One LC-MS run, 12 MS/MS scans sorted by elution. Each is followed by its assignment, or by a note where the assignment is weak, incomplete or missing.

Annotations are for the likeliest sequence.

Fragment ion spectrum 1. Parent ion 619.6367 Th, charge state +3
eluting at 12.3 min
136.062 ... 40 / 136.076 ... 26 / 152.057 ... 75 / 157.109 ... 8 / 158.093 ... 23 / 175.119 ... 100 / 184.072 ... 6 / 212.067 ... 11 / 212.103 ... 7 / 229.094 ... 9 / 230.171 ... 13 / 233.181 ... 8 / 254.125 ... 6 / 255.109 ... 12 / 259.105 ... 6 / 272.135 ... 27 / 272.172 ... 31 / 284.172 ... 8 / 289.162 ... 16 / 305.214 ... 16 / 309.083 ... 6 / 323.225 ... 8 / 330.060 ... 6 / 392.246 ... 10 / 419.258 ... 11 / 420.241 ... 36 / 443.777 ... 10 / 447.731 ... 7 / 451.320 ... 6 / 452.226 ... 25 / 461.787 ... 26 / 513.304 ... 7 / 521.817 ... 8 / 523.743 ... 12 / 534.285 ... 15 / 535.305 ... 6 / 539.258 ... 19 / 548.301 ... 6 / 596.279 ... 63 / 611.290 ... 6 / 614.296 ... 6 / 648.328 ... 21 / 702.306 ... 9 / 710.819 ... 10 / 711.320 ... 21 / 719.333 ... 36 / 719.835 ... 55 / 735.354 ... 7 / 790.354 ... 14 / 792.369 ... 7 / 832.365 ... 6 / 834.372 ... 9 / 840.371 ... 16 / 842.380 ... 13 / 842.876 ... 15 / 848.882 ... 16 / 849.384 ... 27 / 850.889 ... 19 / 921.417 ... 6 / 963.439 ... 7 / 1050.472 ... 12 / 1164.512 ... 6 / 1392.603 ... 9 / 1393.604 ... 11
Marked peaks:
  136.076 immonium Y
  157.109 y(1)-H2O
  158.093 y(1)-NH3
  175.119 y(1)
  272.135 y(2)-NH3
  289.162 y(2)
  305.214 tag ion
  392.246 a(1)
  420.241 b(1)
  452.226 y(3)
  534.285 b(2)
  648.328 b(3)
  963.439 b(6)
Interpretation: (tmtpro)-DNNNSNNRGNYNR at M+1 (0.85)

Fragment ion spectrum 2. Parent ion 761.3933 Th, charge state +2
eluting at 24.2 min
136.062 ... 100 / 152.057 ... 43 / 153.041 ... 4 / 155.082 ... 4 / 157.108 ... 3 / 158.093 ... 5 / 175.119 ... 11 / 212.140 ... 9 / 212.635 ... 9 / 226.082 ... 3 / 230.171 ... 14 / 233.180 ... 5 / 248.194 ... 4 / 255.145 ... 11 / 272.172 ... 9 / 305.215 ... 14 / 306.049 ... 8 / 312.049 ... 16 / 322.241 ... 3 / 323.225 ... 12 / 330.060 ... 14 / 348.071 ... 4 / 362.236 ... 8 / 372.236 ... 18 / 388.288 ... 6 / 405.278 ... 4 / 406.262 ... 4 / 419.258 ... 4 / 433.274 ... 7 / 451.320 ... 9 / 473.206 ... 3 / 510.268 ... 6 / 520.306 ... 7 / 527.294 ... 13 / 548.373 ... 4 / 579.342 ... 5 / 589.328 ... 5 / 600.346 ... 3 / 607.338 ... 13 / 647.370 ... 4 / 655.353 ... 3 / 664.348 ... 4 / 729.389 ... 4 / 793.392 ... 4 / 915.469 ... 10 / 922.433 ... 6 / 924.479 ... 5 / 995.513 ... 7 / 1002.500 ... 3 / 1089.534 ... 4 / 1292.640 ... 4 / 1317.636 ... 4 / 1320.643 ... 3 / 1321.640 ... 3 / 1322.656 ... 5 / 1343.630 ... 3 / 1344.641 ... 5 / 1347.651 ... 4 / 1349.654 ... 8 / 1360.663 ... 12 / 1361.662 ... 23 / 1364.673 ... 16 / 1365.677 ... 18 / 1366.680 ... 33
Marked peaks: no assignments
Interpretation: unknown

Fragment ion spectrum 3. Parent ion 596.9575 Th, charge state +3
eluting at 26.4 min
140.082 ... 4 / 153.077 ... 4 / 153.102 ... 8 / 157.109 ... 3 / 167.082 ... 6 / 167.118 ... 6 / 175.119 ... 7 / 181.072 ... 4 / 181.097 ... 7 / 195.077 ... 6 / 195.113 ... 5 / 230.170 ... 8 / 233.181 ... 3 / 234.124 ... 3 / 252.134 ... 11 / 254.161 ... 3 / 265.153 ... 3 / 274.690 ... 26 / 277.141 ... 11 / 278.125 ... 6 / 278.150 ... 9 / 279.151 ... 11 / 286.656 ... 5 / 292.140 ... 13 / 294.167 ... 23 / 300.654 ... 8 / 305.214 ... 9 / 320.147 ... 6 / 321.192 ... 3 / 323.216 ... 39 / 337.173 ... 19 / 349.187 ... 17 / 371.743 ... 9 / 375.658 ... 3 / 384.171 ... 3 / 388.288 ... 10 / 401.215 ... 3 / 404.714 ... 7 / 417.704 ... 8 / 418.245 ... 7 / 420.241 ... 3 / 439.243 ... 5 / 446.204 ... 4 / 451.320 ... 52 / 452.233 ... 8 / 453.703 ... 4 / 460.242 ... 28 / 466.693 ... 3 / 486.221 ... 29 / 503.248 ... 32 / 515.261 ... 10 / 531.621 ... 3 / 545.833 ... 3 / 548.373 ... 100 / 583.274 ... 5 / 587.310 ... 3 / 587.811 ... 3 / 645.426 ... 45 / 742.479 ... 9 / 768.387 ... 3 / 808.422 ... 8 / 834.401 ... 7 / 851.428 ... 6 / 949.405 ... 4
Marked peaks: no assignments
Interpretation: no reliable match

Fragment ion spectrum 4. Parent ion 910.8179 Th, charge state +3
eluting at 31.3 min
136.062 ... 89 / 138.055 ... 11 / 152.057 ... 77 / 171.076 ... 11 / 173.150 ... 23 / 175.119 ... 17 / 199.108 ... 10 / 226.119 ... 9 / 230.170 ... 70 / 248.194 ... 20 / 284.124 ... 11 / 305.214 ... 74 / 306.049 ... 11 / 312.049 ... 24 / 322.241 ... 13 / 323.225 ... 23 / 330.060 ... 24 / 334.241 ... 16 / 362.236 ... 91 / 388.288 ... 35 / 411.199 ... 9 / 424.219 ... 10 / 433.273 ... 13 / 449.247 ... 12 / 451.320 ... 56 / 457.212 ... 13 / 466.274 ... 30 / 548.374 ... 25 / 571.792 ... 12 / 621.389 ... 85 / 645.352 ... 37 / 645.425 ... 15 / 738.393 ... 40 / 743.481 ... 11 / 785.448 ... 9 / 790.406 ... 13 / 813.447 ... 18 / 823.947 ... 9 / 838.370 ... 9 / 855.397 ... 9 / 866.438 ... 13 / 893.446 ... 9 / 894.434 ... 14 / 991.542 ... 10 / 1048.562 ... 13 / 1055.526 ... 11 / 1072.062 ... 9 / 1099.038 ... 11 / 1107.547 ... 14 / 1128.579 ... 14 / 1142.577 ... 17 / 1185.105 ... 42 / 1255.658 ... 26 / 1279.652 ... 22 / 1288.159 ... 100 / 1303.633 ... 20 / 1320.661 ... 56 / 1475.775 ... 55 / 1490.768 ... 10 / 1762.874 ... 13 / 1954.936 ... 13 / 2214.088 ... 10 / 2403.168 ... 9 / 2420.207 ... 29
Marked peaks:
  226.119 int. GPA
  284.124 int. P(ox)P(ox)G
  305.214 tag ion
  334.241 a(1)
  362.236 b(1)
  451.320 y(1)
  621.389 y(3)
  645.352 b(4)
  738.393 y(12)(2+)
  785.448 a(6)
  790.406 y(22)(3+)
  813.447 b(6)
  991.542 y(7)
  1048.562 y(8)
  1055.526 b(20)(2+)
  1072.062 y(20)(2+)
  1128.579 y(21)(2+)
  1142.577 b(10)
  1185.105 y(22)(2+)
  1255.658 b(11)
  1475.775 y(12)
Interpretation: (tmtpro)-GP(ox)P(ox)GPAGTNGIP(ox)GTRGPSGEP(ox)GK(tmtpro) (0.75)

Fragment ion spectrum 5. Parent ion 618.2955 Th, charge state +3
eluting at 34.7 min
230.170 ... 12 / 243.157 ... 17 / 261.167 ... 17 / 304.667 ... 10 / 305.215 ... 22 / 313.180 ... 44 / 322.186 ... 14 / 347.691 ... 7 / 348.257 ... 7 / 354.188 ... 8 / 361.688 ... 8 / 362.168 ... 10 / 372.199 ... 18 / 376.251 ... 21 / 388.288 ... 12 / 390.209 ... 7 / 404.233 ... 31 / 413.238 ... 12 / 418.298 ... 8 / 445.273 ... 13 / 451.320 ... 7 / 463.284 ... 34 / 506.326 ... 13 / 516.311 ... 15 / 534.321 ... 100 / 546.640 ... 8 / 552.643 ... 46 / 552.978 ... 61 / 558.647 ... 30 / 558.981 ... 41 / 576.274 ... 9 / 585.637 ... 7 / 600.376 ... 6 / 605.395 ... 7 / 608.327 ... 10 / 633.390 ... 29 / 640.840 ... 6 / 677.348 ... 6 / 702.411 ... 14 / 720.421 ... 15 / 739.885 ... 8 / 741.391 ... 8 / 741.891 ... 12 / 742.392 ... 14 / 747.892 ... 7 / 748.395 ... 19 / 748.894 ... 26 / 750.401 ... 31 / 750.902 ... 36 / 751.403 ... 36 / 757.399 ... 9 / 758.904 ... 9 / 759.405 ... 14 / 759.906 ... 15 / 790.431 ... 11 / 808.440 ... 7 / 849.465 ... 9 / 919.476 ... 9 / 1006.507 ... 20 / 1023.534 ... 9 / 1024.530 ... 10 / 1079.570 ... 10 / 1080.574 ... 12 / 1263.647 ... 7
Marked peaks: no assignments
Interpretation: no reliable match

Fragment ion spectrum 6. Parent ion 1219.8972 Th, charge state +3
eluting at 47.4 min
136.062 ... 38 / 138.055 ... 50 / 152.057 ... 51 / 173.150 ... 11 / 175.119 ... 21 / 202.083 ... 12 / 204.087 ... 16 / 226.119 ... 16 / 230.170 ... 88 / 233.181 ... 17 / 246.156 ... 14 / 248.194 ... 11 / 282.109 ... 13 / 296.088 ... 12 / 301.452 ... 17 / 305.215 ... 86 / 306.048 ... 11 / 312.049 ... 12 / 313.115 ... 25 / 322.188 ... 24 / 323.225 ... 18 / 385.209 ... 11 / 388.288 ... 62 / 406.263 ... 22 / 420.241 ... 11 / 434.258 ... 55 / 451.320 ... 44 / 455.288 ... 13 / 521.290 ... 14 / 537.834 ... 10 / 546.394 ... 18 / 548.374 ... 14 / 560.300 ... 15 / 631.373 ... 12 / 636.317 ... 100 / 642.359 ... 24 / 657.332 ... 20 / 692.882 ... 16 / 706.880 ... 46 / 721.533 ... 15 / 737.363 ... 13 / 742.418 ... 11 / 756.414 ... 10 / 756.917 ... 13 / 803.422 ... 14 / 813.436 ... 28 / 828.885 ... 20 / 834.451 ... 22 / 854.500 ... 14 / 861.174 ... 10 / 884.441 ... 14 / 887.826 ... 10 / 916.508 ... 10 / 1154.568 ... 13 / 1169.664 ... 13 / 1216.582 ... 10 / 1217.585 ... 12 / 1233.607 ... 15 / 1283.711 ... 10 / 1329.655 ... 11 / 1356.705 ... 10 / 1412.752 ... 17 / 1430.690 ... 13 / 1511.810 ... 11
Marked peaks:
  202.083 y(2)-H3PO4
  305.215 tag ion
  406.263 a(1)
  434.258 b(1)
  521.290 b(2)
  636.317 b(3)
  642.359 b(6)(2+)
  706.880 b(7)(2+)
  737.363 b(4)
  756.414 b(8)(2+)
  756.917 b(8)(2+)+i
  813.436 b(9)(2+)
  1169.664 b(5)
  1283.711 b(6)
  1412.752 b(7)
  1511.810 b(8)
Interpretation: (tmtpro)-ESDTK(tmtpro)NEVNGTSEDIK(tmtpro)S(ph)EGDTQS(ph)N at M+1 (0.20); alternatively (tmtpro)-ESDTK(tmtpro)NEVNGTS(ph)EDIK(tmtpro)SEGDTQS(ph)N at M+1 (0.15); alternatively (tmtpro)-ESDTK(tmtpro)NEVNGTSEDIK(tmtpro)SEGDT(ph)QS(ph)N at M+1 (0.15); alternatively (tmtpro)-ESDTK(tmtpro)NEVNGT(ph)SEDIK(tmtpro)SEGDTQS(ph)N at M+1 (0.10)
The site of the modification is ambiguous.

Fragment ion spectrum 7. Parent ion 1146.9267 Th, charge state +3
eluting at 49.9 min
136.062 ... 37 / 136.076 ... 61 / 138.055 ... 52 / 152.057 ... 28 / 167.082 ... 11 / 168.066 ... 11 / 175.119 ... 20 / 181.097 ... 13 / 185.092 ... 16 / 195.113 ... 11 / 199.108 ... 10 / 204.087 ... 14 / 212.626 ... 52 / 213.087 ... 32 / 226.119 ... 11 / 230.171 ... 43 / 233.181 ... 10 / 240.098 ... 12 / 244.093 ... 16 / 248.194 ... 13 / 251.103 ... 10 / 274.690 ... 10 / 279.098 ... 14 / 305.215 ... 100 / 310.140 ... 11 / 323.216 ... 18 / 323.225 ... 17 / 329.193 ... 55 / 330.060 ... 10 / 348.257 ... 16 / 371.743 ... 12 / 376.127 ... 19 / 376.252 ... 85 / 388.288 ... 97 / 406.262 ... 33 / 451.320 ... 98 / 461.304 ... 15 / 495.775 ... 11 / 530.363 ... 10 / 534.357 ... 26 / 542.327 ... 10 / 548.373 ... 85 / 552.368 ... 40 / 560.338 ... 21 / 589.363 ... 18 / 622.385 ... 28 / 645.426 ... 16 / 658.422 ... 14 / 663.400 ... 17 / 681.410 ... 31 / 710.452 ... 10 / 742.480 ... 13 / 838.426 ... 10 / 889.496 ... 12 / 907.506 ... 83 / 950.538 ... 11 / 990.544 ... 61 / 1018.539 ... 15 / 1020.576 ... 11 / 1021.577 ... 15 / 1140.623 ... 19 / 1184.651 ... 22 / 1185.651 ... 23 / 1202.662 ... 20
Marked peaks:
  136.076 immonium Y
  274.690 y(2)(2+)
  305.215 tag ion
  323.216 y(3)(2+)
  371.743 y(4)(2+)
  406.262 b(1)
  451.320 y(1)
  530.363 y(2)-H2O
  548.373 y(2)
  622.385 a(3)
  645.426 y(3)
  742.480 y(4)
Interpretation: [+304.2071]-TFPVQEYFLEDC[+58.0055]IQMTQFIPPPK[+304.2071] at M+1 (0.30)

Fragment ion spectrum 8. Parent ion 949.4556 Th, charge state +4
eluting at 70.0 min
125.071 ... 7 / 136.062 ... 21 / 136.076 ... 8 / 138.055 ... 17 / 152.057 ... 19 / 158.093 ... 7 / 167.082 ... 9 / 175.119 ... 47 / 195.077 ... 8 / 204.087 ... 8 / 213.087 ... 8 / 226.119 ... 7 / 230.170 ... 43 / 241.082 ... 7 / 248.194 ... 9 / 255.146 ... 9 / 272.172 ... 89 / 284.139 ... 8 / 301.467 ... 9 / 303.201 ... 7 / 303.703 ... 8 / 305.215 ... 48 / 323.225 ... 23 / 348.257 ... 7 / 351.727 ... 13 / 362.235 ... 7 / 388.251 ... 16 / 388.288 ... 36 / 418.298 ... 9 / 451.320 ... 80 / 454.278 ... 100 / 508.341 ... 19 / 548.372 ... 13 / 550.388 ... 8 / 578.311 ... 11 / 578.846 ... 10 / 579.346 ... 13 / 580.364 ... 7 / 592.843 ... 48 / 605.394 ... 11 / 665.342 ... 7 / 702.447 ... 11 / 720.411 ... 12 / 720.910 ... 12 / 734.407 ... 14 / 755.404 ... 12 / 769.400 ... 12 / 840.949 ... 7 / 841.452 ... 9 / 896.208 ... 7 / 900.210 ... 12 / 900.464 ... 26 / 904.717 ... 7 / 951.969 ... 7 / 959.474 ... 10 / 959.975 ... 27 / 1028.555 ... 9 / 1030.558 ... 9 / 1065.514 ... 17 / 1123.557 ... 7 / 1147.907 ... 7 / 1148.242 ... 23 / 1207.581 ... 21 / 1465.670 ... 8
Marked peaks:
  136.076 immonium Y
  158.093 y(1)-NH3
  175.119 y(1)
  255.146 y(2)-NH3
  272.172 y(2)
  305.215 tag ion
  362.235 b(1)
  454.278 y(4)-H3PO4
  578.311 b(3)
  592.843 b(6)(2+)
  665.342 b(4)
  734.407 b(8)(2+)
  755.404 y(7)-H3PO4
Interpretation: (tmtpro)-GSESSK(tmtpro)PWPDATTYGAGSASRAS(ph)VSDLS(ph)PR at M+2 (0.25); alternatively (tmtpro)-GSESSK(tmtpro)PWPDATTYGAGSAS(ph)RASVSDLS(ph)PR at M+2 (0.15); alternatively (tmtpro)-GSESSK(tmtpro)PWPDATTYGAGS(ph)ASRASVSDLS(ph)PR at M+2 (0.15); alternatively (tmtpro)-GSESSK(tmtpro)PWPDATTY(ph)GAGSASRASVSDLS(ph)PR at M+2 (0.10)
The site of the modification is ambiguous.

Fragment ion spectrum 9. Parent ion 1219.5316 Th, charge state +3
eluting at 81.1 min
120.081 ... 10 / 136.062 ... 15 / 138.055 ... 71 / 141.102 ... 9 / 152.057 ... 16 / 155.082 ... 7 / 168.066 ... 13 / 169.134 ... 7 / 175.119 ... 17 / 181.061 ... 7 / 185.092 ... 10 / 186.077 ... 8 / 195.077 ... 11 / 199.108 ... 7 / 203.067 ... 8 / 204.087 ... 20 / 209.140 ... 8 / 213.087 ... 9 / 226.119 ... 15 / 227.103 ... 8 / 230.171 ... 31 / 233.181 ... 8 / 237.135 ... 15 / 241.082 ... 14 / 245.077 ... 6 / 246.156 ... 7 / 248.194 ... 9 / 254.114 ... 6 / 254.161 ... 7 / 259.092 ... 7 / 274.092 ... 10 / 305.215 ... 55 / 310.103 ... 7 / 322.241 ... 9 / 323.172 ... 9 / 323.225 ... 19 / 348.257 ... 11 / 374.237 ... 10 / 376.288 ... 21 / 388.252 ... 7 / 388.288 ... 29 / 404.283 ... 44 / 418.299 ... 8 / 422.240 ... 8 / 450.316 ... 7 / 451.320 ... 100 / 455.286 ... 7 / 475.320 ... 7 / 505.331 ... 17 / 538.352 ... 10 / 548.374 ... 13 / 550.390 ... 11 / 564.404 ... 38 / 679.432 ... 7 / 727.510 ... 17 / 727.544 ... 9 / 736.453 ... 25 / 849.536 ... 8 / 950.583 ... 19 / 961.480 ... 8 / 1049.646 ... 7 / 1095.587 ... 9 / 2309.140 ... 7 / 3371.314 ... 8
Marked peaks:
  305.215 tag ion
  376.288 a(1)
  404.283 b(1)
  451.320 y(1)
  505.331 b(2)
  564.404 y(2)
  679.432 y(3)
  736.453 y(4)
  849.536 y(5)
  950.583 y(6)
  961.480 b(6)-H3PO4
  1049.646 y(7)
Interpretation: (tmtpro)-VTET(ph)EDDSDSDSDDDEDDVHVTIGDIK(tmtpro) at M+2 (0.80); alternatively (tmtpro)-VTETEDDS(ph)DSDSDDDEDDVHVTIGDIK(tmtpro) at M+2 (0.05)
The site of the modification is ambiguous.

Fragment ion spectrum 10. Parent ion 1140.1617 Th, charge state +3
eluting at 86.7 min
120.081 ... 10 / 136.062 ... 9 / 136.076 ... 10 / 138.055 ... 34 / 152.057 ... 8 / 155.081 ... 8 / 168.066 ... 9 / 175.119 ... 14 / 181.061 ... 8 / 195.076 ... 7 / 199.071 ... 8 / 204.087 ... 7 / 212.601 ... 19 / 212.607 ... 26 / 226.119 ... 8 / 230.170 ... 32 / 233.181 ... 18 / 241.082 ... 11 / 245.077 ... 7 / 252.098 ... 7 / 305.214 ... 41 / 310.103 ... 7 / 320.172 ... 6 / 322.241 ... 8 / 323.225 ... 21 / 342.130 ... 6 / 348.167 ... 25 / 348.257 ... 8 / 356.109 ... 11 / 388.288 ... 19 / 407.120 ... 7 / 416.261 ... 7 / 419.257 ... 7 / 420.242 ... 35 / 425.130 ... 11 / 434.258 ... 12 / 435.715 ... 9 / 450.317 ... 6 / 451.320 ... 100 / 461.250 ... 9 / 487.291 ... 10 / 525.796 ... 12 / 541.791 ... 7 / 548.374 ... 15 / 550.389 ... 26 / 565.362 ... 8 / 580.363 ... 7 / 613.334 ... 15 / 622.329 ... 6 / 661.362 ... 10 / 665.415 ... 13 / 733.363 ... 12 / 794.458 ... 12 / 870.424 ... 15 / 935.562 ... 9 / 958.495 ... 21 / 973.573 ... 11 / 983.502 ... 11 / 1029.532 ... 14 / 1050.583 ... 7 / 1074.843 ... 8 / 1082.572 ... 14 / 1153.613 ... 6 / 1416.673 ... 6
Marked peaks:
  120.081 immonium F
  136.076 immonium Y
  305.214 tag ion
  419.257 b(1)
  451.320 y(1)
  525.796 y(6)(2+)
  565.362 y(2)
  935.562 y(5)
  1050.583 y(6)
Interpretation: (tmtpro)-NTFT(ph)AWS(ph)EEDSDYEIDDRDVNK(tmtpro) at M+1 (0.10); alternatively (tmtpro)-NT(ph)FT(ph)AWSEEDSDYEIDDRDVNK(tmtpro) at M+1 (0.10); alternatively (tmtpro)-NT(ph)FTAWSEEDSDY(ph)EIDDRDVNK(tmtpro) at M+1 (0.05); alternatively (tmtpro)-NTFT(ph)AWSEEDSDY(ph)EIDDRDVNK(tmtpro) at M+1 (0.05)
The site of the modification is ambiguous.

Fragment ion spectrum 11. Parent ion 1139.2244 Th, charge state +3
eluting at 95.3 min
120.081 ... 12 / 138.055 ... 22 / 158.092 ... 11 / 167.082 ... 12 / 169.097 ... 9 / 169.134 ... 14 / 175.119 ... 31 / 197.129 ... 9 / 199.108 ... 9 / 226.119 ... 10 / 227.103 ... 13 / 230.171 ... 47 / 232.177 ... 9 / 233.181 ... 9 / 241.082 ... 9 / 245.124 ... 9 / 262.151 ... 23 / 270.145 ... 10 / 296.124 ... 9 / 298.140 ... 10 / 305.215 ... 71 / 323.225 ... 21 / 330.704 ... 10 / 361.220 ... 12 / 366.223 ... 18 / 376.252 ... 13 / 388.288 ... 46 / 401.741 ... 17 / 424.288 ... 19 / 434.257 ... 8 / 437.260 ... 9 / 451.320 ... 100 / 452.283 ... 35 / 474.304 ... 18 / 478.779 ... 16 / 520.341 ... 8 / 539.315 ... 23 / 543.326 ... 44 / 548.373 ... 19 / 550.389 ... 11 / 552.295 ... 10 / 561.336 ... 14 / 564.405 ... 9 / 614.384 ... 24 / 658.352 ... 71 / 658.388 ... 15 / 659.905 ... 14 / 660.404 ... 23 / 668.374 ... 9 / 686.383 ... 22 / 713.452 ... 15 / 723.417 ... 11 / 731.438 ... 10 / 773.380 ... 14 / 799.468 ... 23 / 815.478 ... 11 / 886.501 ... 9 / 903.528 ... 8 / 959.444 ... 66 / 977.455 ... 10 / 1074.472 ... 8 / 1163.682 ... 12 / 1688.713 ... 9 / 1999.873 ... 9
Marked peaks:
  120.081 immonium F
  158.092 y(1)-NH3
  169.134 int. PV-CO
  175.119 y(1)
  197.129 int. PV
  245.124 y(2)-NH3
  262.151 y(2)
  305.215 tag ion
  361.220 y(3)
  424.288 a(1)
  452.283 b(1)
  474.304 y(4)
  520.341 int. SK(tmtpro)
  539.315 b(2)
  543.326 y(5)-H3PO4
  658.352 y(6)-H3PO4
  658.388 a(3)
  659.905 b(6)(2+)
  660.404 b(6)(2+)+i
  668.374 b(3)-H2O
  686.383 b(3)
  773.380 y(7)-H3PO4
  799.468 b(4)
  815.478 b(9)(2+)
  886.501 b(5)
  959.444 y(9)-H3PO4
  1074.472 y(10)-H3PO4
Interpretation: (tmtpro)-FSFLSK(tmtpro)PVDENNQQDGEDDS(ph)LVSR at M+1 (0.65); alternatively (tmtpro)-FSFLSK(tmtpro)PVDEN(deam)NQQDGEDDS(ph)LVSR (0.15); alternatively (tmtpro)-FSFLSK(tmtpro)PVDENN(deam)QQDGEDDS(ph)LVSR (0.10)
The extra dalton could be deamidation or an isotope peak.

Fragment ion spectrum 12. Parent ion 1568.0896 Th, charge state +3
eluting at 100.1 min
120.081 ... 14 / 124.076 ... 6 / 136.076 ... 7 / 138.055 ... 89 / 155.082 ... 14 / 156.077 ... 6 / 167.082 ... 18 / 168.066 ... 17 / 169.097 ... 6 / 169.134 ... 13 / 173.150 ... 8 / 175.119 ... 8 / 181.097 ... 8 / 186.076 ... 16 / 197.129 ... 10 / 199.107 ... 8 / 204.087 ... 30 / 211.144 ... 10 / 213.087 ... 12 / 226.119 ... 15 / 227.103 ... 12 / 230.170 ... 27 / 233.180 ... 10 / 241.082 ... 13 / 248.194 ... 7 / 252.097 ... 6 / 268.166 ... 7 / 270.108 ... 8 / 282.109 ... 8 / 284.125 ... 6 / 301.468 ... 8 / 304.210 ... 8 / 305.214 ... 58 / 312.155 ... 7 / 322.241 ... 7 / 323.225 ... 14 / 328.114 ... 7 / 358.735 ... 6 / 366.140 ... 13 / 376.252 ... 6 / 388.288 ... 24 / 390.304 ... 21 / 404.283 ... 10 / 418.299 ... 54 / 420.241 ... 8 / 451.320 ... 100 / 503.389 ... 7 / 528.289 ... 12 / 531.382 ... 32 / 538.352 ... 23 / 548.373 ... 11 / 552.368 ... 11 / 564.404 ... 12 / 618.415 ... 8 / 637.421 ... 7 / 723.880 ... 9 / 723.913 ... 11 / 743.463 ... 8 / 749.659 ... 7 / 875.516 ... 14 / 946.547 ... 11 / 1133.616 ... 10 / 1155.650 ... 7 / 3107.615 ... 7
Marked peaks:
  120.081 immonium F
  305.214 tag ion
  312.155 int. PVD
  390.304 a(1)
  418.299 b(1)
  451.320 y(1)
  503.389 a(2)
  531.382 b(2)
  538.352 y(2)
  618.415 b(3)
  637.421 y(3)
  875.516 b(5)
  946.547 b(6)
  1155.650 y(7)
Interpretation: (tmtpro)-LLSQEAADS(ph)PVDSGQGSFETLEPLSERDSDEEIFVSK(tmtpro) at M+2 (0.40); alternatively (tmtpro)-LLSQEAADS(ph)PVDSGQ(deam)GSFETLEPLSERDSDEEIFVSK(tmtpro) at M+1 (0.30); alternatively (tmtpro)-LLSQEAADSPVDSGQGSFETLEPLSERDS(ph)DEEIFVSK(tmtpro) at M+2 (0.05)

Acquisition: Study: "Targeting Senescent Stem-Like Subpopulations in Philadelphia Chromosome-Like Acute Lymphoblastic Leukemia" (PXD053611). Organism of origin: Mus musculus. Cells were lysed, digested, desalted and labelled with TMT16, then pooled. The pool was separated by high-pH HPLC into 40 fractions concatenated to 20. Phosphopeptides were enriched with TiO2 and analysed on a Q Exactive HF. Protein cleavage by trypsin. Which instrument and fragmentation? Q Exactive HF and HCD.